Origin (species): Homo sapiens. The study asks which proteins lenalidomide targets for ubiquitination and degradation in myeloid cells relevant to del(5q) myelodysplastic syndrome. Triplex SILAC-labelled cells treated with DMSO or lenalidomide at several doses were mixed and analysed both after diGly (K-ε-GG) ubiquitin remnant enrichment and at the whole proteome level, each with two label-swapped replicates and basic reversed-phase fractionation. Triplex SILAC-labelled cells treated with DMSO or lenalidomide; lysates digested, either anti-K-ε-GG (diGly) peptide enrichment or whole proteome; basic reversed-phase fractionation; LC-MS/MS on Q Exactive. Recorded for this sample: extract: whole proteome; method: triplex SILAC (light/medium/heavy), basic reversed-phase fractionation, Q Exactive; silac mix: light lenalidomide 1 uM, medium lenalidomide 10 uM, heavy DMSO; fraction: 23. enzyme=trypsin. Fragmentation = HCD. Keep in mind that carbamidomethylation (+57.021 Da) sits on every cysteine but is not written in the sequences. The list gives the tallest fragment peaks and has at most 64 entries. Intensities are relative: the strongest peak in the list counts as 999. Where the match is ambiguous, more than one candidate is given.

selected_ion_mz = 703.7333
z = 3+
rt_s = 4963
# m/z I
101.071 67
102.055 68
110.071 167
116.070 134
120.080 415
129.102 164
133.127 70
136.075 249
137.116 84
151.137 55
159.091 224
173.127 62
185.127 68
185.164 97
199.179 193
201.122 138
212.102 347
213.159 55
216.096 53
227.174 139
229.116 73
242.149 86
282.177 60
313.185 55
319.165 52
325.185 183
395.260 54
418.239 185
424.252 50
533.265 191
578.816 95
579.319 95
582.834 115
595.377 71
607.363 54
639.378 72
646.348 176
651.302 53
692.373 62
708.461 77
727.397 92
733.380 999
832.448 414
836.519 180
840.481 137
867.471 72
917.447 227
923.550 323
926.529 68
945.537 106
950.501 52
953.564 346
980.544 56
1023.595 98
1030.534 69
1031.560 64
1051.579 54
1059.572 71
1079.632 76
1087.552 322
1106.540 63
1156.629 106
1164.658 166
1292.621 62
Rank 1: LLEQKDILPNLVSLDVSGR
Posterior probability: 99%
Observed mass: 2108.178 Da
Residues whose order the peaks leave open: E3-D6, V16-R19
Assignments: y7 733.380, y8 832.448, internal PN 212.102, b8 953.564, a2 199.179, y5 533.265, y4 418.239, internal LPN 325.185, y6 646.348, b10 1164.658, b2 227.174, internal SL 201.122, b7 840.481, b10++ 582.834, y9 945.537, y11 1156.629, internal LV-CO 185.164, y11++ M+1 579.319, y11++ 578.816, b6 727.397, internal DI 229.116, b11++ 639.378, y10 1059.572, immonium E 102.055, immonium Q 101.071, internal SL-CO 173.127, internal LV 213.159, internal PNLV 424.252